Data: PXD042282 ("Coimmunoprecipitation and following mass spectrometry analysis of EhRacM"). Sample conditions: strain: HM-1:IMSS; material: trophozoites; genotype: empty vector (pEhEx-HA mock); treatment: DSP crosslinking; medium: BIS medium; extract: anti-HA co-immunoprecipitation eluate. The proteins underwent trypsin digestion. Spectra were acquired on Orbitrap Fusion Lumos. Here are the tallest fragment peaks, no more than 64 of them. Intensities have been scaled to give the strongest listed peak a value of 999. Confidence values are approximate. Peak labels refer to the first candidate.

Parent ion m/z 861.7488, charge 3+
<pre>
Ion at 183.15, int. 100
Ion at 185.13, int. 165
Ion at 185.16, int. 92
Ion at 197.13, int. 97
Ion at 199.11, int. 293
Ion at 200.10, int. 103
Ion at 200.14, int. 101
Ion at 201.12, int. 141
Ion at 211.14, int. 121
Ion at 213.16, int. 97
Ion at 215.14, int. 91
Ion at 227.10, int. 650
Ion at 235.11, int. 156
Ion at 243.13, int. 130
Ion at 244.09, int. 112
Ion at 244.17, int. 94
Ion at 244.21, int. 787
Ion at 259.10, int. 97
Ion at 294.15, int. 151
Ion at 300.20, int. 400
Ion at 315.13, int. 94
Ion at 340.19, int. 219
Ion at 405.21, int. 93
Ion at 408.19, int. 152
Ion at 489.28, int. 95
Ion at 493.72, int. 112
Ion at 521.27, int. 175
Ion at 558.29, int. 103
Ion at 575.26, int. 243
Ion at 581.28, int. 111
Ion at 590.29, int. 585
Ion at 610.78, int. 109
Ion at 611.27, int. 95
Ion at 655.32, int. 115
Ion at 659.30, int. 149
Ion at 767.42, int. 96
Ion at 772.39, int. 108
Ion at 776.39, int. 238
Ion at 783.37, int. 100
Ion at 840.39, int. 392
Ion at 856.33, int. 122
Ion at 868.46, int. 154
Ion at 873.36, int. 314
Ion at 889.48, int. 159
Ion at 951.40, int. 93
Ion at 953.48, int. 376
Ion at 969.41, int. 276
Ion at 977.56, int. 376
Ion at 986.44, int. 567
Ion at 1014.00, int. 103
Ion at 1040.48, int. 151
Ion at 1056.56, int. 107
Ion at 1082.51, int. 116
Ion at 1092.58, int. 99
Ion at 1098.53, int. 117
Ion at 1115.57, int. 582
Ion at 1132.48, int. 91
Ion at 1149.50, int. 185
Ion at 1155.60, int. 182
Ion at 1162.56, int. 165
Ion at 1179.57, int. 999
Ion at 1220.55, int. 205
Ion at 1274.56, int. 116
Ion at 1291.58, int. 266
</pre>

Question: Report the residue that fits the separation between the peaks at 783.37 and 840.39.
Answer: The residue matching the gap of 57.02 is glycine (G), residue mass 57.02.

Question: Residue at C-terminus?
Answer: K = lysine.

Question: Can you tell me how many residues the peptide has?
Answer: Length: 23 residues.

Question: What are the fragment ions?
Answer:
294.15	y2 +M[+15.9949]K
408.19	y3 +N
521.27	y4 +L
783.37	y6 +FD
840.39	y7 +G
953.48	y8 +L
1082.51	y9 +E
1179.57	y10 +P
590.29	y10²⁺
259.10	b3 +SGN
873.36	b8
986.44	b9 +I
1149.50	b10 +Y
1220.55	b11 +A
1291.58	b12 +A
776.39	y7-CH4SO
889.48	y8-CH4SO
1115.57	y10-CH4SO
558.29	y10-CH4SO²⁺
581.28	y10-H2O²⁺
856.33	b8-NH3
969.41	b9-NH3
1132.48	b10-NH3
1274.56	b12-NH3
183.15	internal LP-CO
185.13	internal AL
199.11	internal PE-CO
211.14	internal LP
215.14	internal EI-CO
227.10	internal PE
235.11	internal YA
243.13	internal EI
340.19	internal LPE
659.30	internal PELGFD

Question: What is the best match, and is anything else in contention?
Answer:
* SGNLDEQEIYAALPELGFDLNM[+15.9949]K (99%)

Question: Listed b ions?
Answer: b3, b8, b9, b10, b11 and b12.

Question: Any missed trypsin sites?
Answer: No.

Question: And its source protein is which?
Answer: Grainin 1 (EHI_167300, C4MAF9), residues 126 to 148.

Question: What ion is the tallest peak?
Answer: Ion: y10. m/z: 1179.57. Corresponds to the last 10 residues (PELGFDLNMK), charge 1+.